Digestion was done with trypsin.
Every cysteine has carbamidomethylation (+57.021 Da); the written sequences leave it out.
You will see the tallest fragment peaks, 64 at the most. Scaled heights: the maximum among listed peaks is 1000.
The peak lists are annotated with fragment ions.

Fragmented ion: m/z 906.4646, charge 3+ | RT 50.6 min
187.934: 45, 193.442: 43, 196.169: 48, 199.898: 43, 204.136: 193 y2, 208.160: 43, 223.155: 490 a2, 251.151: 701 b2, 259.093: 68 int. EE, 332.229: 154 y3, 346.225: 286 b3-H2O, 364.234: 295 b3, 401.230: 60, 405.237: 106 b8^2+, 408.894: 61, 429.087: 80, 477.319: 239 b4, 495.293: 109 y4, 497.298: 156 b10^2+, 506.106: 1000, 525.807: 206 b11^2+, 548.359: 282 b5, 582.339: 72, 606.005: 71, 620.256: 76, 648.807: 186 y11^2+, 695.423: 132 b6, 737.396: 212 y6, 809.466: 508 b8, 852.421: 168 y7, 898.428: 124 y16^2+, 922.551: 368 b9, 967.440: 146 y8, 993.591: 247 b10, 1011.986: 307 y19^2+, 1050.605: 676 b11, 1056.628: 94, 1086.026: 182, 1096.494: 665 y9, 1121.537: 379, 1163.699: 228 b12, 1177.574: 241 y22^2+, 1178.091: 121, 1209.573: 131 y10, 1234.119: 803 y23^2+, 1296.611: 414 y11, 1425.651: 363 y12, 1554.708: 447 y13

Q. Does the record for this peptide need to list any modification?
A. Modifications to report: none.

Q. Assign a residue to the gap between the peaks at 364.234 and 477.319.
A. That is a gap of 113.085, so it matches leucine or isoleucine (L/I) (residue mass 113.084).

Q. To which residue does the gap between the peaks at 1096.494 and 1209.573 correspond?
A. The difference is 113.079, which corresponds to leucine or isoleucine (L/I), residue mass 113.084.

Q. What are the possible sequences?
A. {"HLLIAFGGLAGLEESIEDDNQYKGK": "99%"}

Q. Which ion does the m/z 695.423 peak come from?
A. Ion: b6. m/z: 695.423. Corresponds to the first 6 residues (HLLIAF), charge 1+.

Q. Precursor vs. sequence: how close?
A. Against the calculated m/z of 906.4642, the error is +0.4 ppm.

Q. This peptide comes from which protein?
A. (thale cress) hypothetical protein (AT9943_LOCUS19557, A0A7G2FF39), residues 361 to 385; number of other genes with the same peptide: 4.